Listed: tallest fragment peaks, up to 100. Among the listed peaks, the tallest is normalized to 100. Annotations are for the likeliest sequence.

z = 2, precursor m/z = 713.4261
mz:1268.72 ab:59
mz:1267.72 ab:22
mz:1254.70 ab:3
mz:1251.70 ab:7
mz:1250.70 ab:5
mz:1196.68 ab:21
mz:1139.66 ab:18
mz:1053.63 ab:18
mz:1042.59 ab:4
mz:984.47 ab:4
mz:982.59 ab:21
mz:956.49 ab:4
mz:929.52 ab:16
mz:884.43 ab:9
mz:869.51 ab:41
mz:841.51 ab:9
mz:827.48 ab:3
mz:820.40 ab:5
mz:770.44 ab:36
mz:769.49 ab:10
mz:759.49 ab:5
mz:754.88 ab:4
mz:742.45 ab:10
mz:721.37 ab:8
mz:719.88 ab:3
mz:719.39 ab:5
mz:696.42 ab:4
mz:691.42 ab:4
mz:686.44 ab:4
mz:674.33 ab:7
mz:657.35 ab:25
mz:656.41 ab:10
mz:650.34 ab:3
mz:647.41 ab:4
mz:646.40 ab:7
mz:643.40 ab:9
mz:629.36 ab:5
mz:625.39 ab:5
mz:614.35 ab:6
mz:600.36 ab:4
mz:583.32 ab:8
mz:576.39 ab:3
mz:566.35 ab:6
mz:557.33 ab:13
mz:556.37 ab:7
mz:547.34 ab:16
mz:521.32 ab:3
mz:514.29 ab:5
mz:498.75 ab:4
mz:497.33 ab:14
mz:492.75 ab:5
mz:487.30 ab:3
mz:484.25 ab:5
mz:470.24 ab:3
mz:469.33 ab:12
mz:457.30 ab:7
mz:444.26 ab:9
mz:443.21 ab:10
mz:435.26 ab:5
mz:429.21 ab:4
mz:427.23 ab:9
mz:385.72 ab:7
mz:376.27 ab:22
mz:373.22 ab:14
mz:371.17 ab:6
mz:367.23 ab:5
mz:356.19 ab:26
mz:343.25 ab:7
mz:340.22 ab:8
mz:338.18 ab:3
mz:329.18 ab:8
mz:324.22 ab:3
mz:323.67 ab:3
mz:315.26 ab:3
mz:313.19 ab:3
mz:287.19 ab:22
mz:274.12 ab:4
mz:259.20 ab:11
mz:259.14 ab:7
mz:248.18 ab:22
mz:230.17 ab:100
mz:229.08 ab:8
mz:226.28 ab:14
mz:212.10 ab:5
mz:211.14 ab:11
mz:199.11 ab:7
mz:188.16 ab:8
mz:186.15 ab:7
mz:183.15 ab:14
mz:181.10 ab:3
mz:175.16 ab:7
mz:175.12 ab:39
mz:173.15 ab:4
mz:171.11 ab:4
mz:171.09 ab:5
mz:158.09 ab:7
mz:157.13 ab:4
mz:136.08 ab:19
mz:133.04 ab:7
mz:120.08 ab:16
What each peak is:
y1+ 175.12
y3+ 373.22
y4+ 444.26
y5+ 557.33
y6+ 656.41
y7+ 769.49
y8+ 929.52
y10+ 1139.66
b1+ 287.19
b3+ 497.33
b4+ 657.35
b5+ 770.44
b6+ 869.51
b7+ 982.59
b8+ 1053.63
y1-NH3+ 158.09
y2-NH3+ 259.14
y3-NH3+ 356.19
y4-NH3+ 427.23
a1+ 259.20
a3+ 469.33
a4+ 629.36
a5+ 742.45
a6+ 841.51
internal PIC(+57.02) 371.17
internal PIC(+57.02)LV 583.32
immonium C(cam) 133.04
tag ion 230.17
Candidate: (+229.16)-GPIC(+57.02)LVLAPTR - confident
Modified residues: a TMT 6/10/11-plex tag on the N-terminus and carbamidomethylation on C4
Calculated mass: 1424.8376 Da
Intensity explained: 49%
Bonds covered: 8 of 10
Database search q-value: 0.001
Termini: one end was not made by the enzyme
Order not fixed by the main ion series: P2-I3, P9-T10

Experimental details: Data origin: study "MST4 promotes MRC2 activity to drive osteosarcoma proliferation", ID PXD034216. Origin (species): Homo sapiens. Experimental condition: strain: SaOS-2; material: osteosarcoma cells; tmt mix: MST4 overexpression and empty vector control, three replicates each. Proteolysis: trypsin. Spectra were recorded on Orbitrap Fusion using HCD fragmentation.